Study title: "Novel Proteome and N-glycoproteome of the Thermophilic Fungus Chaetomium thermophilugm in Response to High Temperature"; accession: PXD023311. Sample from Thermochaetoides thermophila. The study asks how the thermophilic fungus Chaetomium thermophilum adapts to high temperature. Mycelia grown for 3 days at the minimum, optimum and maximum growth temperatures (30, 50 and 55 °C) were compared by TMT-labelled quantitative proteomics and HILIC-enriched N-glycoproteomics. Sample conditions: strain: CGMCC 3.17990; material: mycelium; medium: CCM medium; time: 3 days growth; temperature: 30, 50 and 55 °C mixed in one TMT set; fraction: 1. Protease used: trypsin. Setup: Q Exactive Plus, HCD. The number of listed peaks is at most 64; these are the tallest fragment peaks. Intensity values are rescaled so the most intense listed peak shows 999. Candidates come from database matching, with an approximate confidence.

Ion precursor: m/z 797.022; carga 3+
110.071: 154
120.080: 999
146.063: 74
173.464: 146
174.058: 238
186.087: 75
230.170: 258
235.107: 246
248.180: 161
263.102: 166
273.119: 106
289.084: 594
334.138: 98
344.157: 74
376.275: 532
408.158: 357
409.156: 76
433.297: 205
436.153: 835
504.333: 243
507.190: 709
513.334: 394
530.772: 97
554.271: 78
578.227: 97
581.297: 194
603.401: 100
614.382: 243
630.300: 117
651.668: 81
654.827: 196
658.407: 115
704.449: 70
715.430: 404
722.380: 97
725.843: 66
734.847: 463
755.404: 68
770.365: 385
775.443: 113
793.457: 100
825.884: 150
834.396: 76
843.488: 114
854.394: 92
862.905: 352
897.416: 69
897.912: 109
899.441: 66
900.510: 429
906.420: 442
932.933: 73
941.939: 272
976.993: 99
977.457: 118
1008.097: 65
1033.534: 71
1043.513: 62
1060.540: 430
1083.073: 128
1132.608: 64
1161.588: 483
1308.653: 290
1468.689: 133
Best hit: [+42.0106]-MDFAASGQAC[+57.0215]FTC[+57.0215]GQTTHK[+229.1629]
Reliability: 99%
Calculated monoisotopic mass: 2388.0500 Da; Explained intensity: 84%; Bonds covered: 18 of 18; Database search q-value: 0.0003; Species: Chaetomium thermophilum; Observed mass: 2388.044 Da; Order taken from the database: none
Peak assignments: 110.071 (imm. H); 120.080 (imm. F); 146.063 (a1); 174.058 (b1); 186.087 (internal GQ); 230.170 (whole tag); 235.107 (internal DF-CO); 263.102 (internal DF); 273.119 (internal SGQ); 289.084 (b2); 334.138 (internal DFA); 344.157 (internal ASGQ); 376.275 (y1); 408.158 (a3); 409.156 (internal C[+57.0215]FT); 436.153 (b3); 507.190 (b4); 513.334 (y2); 530.772 (y7 2+); 578.227 (b5); 581.297 (y8 2+); 614.382 (y3); 654.827 (y9 2+); 715.430 (y4); 725.843 (y10-H2O 2+); 734.847 (y10 2+); 770.365 (y11 2+); 825.884 (y12-NH3 2+); 834.396 (y12 2+); 843.488 (y5); 854.394 (y13-NH3 2+); 862.905 (y13 2+); 897.416 (y14-H2O 2+); 897.912 (y14-NH3 2+); 900.510 (y6); 906.420 (y14 2+); 932.933 (y15-H2O 2+); 941.939 (y15 2+); 977.457 (y16 2+); 1043.513 (y7-NH3); 1060.540 (y7); 1161.588 (y8); 1308.653 (y9); 1468.689 (y10)